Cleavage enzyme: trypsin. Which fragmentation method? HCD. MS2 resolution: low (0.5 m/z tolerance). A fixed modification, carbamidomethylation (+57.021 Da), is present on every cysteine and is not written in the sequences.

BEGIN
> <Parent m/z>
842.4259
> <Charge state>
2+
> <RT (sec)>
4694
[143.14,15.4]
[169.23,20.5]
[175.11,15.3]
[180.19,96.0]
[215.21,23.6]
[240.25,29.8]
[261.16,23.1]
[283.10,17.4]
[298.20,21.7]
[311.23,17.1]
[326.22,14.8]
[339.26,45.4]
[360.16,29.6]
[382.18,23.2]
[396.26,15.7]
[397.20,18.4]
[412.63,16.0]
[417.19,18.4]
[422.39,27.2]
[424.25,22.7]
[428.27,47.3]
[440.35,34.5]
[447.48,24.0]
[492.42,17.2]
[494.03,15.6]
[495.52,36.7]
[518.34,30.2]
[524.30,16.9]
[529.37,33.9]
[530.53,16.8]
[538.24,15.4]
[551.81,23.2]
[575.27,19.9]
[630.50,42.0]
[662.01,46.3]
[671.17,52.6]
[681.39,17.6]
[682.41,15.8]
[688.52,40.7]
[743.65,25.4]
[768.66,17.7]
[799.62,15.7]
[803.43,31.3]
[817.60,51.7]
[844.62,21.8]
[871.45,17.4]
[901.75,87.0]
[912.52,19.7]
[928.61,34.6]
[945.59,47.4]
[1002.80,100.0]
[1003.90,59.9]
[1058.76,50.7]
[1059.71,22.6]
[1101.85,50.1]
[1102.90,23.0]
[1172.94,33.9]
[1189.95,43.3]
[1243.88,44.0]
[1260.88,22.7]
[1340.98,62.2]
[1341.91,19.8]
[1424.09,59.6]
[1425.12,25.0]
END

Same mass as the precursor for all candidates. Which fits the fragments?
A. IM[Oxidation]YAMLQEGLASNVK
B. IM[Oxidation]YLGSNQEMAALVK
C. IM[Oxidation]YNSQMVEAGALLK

A, IM[Oxidation]YAMLQEGLASNVK. Matched b and y fragment ions: 15 for A, 7 for B and 9 for C.

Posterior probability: 0.99
Ion assignments: 360.16 = y3 | 447.48 = y4 | 518.34 = y5 | 688.52 = y7 | 817.60 = y8 | 945.59 = y9 | 1058.76 = y10 | 1189.95 = y11 | 1260.88 = y12 | 1424.09 = y13 | 261.16 = b2 | 424.25 = b3 | 495.52 = b4 | 799.62 = y8-H2O | 396.26 = a3 | 1059.71 = y10 13C | 1425.12 = y13 13C